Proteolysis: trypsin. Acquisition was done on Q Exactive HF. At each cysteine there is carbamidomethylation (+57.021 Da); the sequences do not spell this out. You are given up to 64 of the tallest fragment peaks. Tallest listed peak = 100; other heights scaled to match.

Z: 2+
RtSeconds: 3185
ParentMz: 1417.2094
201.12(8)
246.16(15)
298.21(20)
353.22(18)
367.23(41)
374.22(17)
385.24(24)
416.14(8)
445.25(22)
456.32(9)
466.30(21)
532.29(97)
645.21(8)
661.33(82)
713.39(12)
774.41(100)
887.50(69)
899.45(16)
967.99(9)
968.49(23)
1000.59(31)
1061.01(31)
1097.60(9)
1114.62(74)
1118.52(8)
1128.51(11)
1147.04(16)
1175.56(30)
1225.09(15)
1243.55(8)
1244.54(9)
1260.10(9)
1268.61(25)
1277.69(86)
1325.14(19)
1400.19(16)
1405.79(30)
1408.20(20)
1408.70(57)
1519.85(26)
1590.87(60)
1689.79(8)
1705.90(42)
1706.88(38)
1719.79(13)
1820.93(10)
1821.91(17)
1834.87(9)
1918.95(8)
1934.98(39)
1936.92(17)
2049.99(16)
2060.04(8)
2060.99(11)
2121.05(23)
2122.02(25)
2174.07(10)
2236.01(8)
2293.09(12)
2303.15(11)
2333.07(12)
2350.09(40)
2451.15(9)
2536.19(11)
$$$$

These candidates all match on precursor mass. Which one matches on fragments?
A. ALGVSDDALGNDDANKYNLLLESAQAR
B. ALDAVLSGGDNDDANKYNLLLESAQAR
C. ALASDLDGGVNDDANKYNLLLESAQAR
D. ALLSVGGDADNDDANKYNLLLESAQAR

The answer is D. Series b and y, matched ions: 22 for A, 23 for B, 22 for C and 37 for D.

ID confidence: firm, 99%
Peak labels:
y2 246.16
y3 374.22
y4 445.25
y5 532.29
y6 661.33
y7 774.41
y8 887.50
y9 1000.59
y10 1114.62
y11 1277.69
y12 1405.79
y13 1519.85
y14 1590.87
y15 1705.90
y16 1820.93
y17 1934.98
y17^2 967.99
y18 2049.99
y19 2121.05
y19^2 1061.01
y20 2236.01
y20^2 1118.52
y21 2293.09
y21^2 1147.04
y22 2350.09
y22^2 1175.56
y23^2 1225.09
y24 2536.19
y24^2 1268.61
y25^2 1325.14
b3 298.21
b4 385.24
b8 713.39
b10 899.45
b12 1128.51
b13 1243.55
b17 1719.79
y10-NH3 1097.60
y22-NH3 2333.07
y24-NH3^2 1260.10
b4-H2O 367.23
b5-H2O 466.30
precursor-H2O^2 1408.20
precursor-NH3^2 1408.70
internal LS 201.12
internal DADN 416.14
b13+i 1244.54